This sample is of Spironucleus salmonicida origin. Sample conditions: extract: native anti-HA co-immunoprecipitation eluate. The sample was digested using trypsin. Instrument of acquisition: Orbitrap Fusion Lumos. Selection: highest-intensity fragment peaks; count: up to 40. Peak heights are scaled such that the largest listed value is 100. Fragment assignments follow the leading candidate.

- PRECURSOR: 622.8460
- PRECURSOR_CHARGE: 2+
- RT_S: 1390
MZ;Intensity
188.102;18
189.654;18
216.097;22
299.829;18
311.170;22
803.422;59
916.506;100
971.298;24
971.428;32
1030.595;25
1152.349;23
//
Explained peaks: a2 = 188.102, b2 = 216.097, b3-H2O = 311.170, y7 = 803.422, y8 = 916.506
Rank 1: NTIINIQTEAK
Posterior probability: 90%
Elemental formula: C53H93N15O19 | Mass error: +0.2 ppm | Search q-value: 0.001 | Source protein: Uncharacterized protein (SS50377_11519, V6LUL4) | Organism: Spironucleus salmonicida | Neutral mass: 1243.677 Da